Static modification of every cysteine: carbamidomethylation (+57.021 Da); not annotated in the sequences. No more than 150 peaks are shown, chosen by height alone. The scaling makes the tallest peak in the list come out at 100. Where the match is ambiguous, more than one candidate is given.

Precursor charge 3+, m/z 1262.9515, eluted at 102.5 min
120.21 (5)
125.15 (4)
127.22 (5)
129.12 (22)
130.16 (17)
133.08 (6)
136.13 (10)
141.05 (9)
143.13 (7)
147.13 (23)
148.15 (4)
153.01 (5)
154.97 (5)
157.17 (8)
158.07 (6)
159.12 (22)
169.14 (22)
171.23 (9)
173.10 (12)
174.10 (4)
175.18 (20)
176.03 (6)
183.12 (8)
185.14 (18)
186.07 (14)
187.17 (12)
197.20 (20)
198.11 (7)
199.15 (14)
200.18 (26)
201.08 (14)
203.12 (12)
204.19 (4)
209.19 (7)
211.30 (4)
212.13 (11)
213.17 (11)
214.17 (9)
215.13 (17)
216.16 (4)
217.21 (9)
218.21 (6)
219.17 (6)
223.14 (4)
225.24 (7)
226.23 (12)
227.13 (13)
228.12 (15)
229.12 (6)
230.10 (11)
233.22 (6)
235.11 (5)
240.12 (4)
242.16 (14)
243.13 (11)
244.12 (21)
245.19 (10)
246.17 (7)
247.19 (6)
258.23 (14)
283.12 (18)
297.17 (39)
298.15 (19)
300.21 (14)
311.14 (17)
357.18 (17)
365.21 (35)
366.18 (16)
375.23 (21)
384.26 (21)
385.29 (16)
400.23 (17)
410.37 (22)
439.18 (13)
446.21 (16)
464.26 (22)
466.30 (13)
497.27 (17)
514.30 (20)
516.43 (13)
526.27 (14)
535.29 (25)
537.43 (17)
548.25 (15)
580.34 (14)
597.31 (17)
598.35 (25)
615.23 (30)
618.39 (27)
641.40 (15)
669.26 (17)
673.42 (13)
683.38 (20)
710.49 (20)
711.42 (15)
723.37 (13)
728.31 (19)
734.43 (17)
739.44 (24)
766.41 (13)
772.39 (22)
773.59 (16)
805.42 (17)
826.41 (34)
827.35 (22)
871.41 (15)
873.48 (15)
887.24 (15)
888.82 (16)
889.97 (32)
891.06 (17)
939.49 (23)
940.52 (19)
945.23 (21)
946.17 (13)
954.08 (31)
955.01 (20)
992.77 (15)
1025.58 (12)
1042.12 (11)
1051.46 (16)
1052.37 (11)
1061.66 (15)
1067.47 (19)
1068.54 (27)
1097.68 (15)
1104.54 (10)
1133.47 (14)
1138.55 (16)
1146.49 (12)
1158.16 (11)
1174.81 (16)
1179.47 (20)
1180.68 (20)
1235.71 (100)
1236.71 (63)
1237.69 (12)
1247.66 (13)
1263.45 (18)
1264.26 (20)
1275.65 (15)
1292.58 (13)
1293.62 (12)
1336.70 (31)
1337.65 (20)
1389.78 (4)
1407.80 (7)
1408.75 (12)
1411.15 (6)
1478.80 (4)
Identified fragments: imm(F) 120.21, y1-H2O 129.12, y1 147.13, imm(W) 159.12, y3^2 183.12, b2 215.13, y3 365.21, y4-H2O 446.21, y4 464.26, y5 535.29, b6-H2O 597.31, b6 615.23, b7 728.31, y7 739.44, y8 826.41, y8 iso1 827.35, b17^2 889.97, y9 or b9 939.49, b18^2 954.08, y10 1067.47, y11 1138.55, y12 1235.71, y12 iso1 1236.71, a13 or y24-H2O^2 1247.66, b13 1275.65, y25^2 1292.58, y13 1336.70, y13 iso1 1337.65, y14-H2O 1389.78, y14 1407.80, y15 1478.80
Suggested sequence: LTTGQNLPNGHAAWAMDQIMTGAATPAQISGFAVSMK [99%]
Modifications: none
Theoretical neutral mass: 3785.8328 Da
Intensity explained: 31%
Bonds covered: 19 of 36
From protein: Anthranilate phosphoribosyltransferase (trpD, A0R048)
Position in protein: 28-64
Taxon: Mycolicibacterium smegmatis
Observed mass: 3785.833 Da
Residues whose order the peaks leave open: L1-T2, T3-N6, P8-A12, W14-D17, I19-G22, Q28-I29, G31-F32, S35-M36

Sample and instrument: Species: Mycolicibacterium smegmatis. Sample conditions: material: whole cells; medium: Middlebrook 7H9; time: mid-exponential phase (OD600 0.8); genotype: wild type. Proteolytic enzyme: trypsin. The instrument was Orbitrap Fusion. Fragment masses are of low resolution, good to about 0.5 m/z.